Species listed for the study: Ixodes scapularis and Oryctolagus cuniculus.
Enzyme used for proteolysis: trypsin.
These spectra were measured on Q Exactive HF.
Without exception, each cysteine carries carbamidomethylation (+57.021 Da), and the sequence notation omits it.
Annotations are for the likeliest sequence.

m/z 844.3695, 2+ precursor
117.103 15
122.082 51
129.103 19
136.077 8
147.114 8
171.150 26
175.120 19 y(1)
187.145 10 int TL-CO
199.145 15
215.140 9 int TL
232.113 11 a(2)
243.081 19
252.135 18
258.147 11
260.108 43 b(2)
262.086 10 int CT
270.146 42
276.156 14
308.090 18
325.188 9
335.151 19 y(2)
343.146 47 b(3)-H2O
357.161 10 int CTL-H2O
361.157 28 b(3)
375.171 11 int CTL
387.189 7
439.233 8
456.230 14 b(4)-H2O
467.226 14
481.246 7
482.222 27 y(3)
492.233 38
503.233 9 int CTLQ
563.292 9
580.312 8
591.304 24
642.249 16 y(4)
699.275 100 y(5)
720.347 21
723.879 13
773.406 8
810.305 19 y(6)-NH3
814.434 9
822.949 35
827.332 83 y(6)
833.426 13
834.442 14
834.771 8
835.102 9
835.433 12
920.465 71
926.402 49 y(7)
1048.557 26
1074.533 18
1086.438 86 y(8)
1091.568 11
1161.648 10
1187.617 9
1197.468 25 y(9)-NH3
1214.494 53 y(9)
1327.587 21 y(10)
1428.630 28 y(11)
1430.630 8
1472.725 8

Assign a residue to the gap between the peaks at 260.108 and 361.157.
The separation is 101.049, consistent with threonine (T) at residue mass 101.048.

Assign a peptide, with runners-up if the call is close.
VCTLQCVQGCFCR (prob. 99%)